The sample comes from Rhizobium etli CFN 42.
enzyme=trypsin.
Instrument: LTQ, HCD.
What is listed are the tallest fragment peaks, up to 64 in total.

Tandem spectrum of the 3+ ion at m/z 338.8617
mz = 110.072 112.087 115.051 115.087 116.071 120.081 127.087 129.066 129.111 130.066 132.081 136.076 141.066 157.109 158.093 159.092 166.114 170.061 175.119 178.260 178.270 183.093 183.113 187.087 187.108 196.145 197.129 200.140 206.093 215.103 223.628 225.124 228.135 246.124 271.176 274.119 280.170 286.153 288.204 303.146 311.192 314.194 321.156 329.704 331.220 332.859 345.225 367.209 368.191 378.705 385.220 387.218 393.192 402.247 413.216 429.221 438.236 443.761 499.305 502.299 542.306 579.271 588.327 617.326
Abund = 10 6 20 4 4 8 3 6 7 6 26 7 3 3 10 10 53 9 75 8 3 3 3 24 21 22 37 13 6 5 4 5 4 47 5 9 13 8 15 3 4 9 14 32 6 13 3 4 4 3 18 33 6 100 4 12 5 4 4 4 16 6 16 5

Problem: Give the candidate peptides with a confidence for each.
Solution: QLDVLDRR [very high]

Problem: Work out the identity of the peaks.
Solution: 112.087 imm. R-NH3 | 157.109 y1-H2O | 158.093 y1-NH3 | 166.114 y2++ | 175.119 y1 | 223.628 y3++ | 225.124 b2-NH3 | 280.170 y4++ | 314.194 y2-NH3 | 329.704 y5++ | 331.220 y2 | 332.859 prec-H2O+++ | 378.705 y6-NH3++ | 385.220 int(LDR) | 387.218 y6++ | 429.221 y3-NH3 | 438.236 b4-H2O | 443.761 y7++ | 542.306 y4-NH3

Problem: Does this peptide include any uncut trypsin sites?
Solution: Yes, 1: after R7.

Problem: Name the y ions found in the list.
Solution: y1, y2, y3, y4, y5, y6 and y7.

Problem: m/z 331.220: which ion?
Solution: The peak at m/z 331.220 is the ion y2, which here means the last 2 residues (RR), charge 1+.